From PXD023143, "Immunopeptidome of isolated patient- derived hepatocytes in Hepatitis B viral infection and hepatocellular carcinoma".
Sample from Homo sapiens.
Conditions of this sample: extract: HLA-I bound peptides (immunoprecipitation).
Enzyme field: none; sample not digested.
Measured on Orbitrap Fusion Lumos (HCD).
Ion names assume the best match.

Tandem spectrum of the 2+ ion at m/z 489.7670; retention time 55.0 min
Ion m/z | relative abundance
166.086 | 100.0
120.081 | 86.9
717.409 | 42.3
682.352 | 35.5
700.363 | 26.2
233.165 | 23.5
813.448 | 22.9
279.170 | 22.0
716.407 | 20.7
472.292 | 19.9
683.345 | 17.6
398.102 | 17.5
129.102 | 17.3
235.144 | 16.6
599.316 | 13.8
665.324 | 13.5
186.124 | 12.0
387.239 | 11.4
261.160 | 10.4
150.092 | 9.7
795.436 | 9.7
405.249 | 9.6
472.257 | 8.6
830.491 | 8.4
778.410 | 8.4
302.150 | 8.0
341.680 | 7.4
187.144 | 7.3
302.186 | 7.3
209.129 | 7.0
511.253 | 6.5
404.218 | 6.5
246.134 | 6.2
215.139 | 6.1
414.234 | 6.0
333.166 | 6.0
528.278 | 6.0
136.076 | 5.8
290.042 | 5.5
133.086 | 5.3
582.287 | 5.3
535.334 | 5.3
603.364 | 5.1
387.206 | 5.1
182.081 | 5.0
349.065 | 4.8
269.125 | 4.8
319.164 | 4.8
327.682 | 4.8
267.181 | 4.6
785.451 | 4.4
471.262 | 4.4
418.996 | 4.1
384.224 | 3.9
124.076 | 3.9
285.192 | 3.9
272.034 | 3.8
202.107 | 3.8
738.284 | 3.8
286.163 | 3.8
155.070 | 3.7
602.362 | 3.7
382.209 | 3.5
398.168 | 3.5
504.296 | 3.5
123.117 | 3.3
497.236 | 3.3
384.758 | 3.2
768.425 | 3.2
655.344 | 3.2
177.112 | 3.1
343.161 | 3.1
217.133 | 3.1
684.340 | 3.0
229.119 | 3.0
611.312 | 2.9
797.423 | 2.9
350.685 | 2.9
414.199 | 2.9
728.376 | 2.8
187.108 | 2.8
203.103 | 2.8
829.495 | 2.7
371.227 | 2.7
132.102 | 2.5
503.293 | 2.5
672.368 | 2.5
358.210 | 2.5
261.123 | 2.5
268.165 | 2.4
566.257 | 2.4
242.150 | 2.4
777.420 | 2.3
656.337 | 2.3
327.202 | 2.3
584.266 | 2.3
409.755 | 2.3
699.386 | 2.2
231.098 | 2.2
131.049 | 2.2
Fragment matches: 166.086 -> y1; 279.170 -> y2; 186.124 -> b2; 285.192 -> b3; 414.234 -> b4; 528.278 -> b5; 599.316 -> b6; 700.363 -> b7; 350.685 -> b7^2; 813.448 -> b8; 261.160 -> y2-H2O; 267.181 -> b3-H2O; 268.165 -> b3-NH3; 511.253 -> b5-NH3; 582.287 -> b6-NH3; 682.352 -> b7-H2O; 341.680 -> b7-H2O^2; 795.436 -> b8-H2O; 672.368 -> a7; 785.451 -> a8; 187.144 -> int(TL-CO); 215.139 -> int(TL); 229.119 -> int(VE); 343.161 -> int(VEN); 414.199 -> int(VENA); 120.081 -> immonium F
Top hit: GKVENATLF
Estimated confidence: confident
Modifications: none; Elemental formula: C44H71N11O14; Mass error: +1.3 ppm; Bonds covered: 7 of 8; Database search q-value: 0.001; Taxon: Homo sapiens; Order not fixed by the main ion series: G1-K2